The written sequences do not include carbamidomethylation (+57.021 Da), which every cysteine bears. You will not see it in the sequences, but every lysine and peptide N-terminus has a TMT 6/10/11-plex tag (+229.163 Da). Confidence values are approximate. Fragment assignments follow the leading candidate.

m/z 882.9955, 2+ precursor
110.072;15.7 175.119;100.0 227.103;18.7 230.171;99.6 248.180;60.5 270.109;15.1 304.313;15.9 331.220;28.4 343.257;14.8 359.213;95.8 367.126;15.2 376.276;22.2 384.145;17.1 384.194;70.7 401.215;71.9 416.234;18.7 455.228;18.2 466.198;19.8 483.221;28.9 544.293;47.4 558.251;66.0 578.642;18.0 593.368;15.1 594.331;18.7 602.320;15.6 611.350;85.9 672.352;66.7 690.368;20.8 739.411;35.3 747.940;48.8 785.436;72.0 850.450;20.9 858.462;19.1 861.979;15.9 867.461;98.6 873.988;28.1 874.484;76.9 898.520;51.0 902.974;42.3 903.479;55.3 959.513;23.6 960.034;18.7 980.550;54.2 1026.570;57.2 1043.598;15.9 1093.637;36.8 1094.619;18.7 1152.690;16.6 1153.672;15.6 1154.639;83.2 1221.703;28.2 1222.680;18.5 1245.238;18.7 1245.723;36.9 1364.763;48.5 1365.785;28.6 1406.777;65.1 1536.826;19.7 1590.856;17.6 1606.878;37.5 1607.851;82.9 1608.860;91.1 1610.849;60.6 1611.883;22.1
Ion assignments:
175.119,y(1) +R
401.215,y(3) +PE
611.350,y(5) +PL
739.411,y(6) +Q
867.461,y(7) +Q
980.550,y(8) +L
1093.637,y(9) +I
1221.703,y(10) +Q
1406.777,y(12) +GQ
359.213,b(1) +E
416.234,b(2) +G
544.293,b(3) +Q
672.352,b(4) +Q
785.436,b(5) +I
898.520,b(6) +L
1026.570,b(7) +Q
1154.639,b(8) +Q
1364.763,b(10) +PL
1590.856,b(12) +PE
594.331,y(5)-NH3
850.450,y(7)-NH3
331.220,a(1)
873.988,parent-H2O++
874.484,parent-NH3++
227.103,internal PE
230.171,tag ion
Best hit: EGQQILQQPLPER
Match confidence: 99%
Chemical formula: C74[13C]4H130N21[15N]O24
Theoretical neutral mass: 1763.9733 Da
Mass error: +1.8 ppm
Matched intensity: 55%
Cleavages seen: 10 of 12
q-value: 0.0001
Protein: Nuclear mitotic apparatus protein 1 (Numa1, F1LW91)
Residues: 48-60
Residues whose order the peaks leave open: P9-L10, P11-E12

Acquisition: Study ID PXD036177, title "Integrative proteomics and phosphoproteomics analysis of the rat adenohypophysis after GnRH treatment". Taxon: Rattus norvegicus. Recorded for this sample: material: adenohypophysis; multiplexed conditions: negative control and GnRH (gonadorelin) treated. Proteins were proteolysed with trypsin. Fragmentation was carried out by HCD, with Q Exactive HF as the instrument.